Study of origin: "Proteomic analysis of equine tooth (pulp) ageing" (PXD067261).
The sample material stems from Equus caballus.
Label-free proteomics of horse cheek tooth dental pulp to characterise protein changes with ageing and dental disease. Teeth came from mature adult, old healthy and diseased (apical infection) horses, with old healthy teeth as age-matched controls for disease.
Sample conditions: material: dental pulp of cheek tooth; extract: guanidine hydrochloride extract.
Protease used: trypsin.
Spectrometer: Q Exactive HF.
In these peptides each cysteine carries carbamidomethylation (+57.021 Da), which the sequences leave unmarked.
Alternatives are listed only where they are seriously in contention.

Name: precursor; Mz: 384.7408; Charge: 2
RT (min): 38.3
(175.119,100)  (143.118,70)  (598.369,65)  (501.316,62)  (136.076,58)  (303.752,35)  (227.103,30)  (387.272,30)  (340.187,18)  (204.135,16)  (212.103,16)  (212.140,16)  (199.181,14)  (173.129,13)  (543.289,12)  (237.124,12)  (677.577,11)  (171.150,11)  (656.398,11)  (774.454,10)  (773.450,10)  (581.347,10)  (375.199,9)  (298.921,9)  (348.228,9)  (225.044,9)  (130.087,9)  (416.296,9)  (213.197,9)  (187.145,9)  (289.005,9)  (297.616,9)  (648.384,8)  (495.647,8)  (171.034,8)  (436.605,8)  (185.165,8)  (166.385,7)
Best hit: GLPNVLR (0.45); else GIPNVLR (0.45)
These differ only by I and L, which have the same mass.
Neutral mass: 767.467 Da
Labelled peaks (top candidate):
175.119,y1
387.272,y3
501.316,y4
598.369,y5
581.347,y5-NH3
143.118,a2
212.103,PN internal